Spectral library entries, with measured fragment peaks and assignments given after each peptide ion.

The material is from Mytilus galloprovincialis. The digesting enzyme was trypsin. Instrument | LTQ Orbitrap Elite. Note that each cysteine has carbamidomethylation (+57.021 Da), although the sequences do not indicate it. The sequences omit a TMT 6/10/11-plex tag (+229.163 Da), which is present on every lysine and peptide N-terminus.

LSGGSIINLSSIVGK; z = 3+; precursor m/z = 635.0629
113.43   15%; 120.08   65%; 161.10   15%; 173.13   13%; 176.16   15%; 177.10   17%;
202.41   14%; 216.14   14%; 228.14   15%; 230.17   78% cleaved tag; 248.18   40%; 253.24   68%;
253.26   60%; 255.25   100%; 255.26   61%; 256.69   14%; 257.26   66%; 259.26   37%;
259.28   52%; 261.27   62%; 275.34   16%; 294.20   15%; 312.16   14%; 343.26   30% b1;
346.20   15%; 368.87   16%; 376.28   37% y1; 385.00   15%; 416.68   14%; 422.41   15%;
430.29   28% b2; 430.72   21%; 433.30   48% y2; 464.38   15%; 487.50   15%; 501.33   45%;
505.06   15%; 516.64   16%; 532.37   38% y3; 566.76   17%; 568.12   17%; 576.44   16%;
616.51   17%; 631.37   48% b5; 716.45   28% a6; 741.68   18%; 744.45   78% b6; 750.10   19%;
755.09   22%; 758.89   20%; 777.28   21%; 857.53   36% b7; 934.49   30%; 984.77   22%;
1039.65   23%; 1103.59   24%; 1178.32   28%; 1234.70   22%; 1320.18   24%; 1321.07   23%;
1335.63   24%; 1518.37   35%; 1556.54   26%; 1600.67   30%
Probability: 0.99